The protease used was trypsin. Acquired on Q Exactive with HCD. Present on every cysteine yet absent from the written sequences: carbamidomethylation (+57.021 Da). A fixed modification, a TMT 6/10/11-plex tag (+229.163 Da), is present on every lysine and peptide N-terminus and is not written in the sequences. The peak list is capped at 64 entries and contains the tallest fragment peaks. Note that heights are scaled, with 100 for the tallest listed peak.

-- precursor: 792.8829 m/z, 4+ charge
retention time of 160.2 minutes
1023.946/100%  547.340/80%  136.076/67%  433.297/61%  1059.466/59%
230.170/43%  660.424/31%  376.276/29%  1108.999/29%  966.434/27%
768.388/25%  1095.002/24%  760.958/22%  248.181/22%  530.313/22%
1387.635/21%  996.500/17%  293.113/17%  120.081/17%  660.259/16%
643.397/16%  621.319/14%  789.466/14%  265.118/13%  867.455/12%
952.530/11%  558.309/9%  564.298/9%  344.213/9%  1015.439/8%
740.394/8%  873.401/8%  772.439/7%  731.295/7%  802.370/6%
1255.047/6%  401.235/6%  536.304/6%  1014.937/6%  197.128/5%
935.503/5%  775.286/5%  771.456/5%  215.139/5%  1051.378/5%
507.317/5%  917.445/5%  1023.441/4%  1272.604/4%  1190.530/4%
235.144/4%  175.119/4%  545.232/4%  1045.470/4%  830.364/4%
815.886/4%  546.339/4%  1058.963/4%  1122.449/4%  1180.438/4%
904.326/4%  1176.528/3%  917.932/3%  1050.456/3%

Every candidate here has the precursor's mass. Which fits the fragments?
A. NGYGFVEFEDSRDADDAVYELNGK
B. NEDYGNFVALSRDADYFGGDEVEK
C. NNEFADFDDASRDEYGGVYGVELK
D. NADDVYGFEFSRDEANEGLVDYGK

Answer: A
Ion matches (b and y): 23 for A, 3 for B, 2 for C and 7 for D.

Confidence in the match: firm, 99%
What each peak is: 376.276 -> y1 | 433.297 -> y2 | 547.340 -> y3 | 660.424 -> y4 | 789.466 -> y5 | 952.530 -> y6 | 344.213 -> b1 | 401.235 -> b2 | 564.298 -> b3 | 621.319 -> b4 | 768.388 -> b5 | 867.455 -> b6 | 996.500 -> b7 | 1272.604 -> b9 | 1387.635 -> b10 | 815.886 -> b12^2 | 873.401 -> b13^2 | 966.434 -> b15^2 | 1023.946 -> b16^2 | 1059.466 -> b17^2 | 1108.999 -> b18^2 | 1190.530 -> b19^2 | 1255.047 -> b20^2 | 530.313 -> y3-NH3 | 643.397 -> y4-NH3 | 771.456 -> y5-H2O | 772.439 -> y5-NH3 | 935.503 -> y6-NH3 | 1014.937 -> b16-H2O^2 | 1015.439 -> b16-NH3^2 | 1050.456 -> b17-H2O^2 | 536.304 -> a3 | 740.394 -> a5 | 265.118 -> YE-CO internal | 293.113 -> YE internal | 120.081 -> immonium F | 136.076 -> immonium Y | 230.170 -> whole tag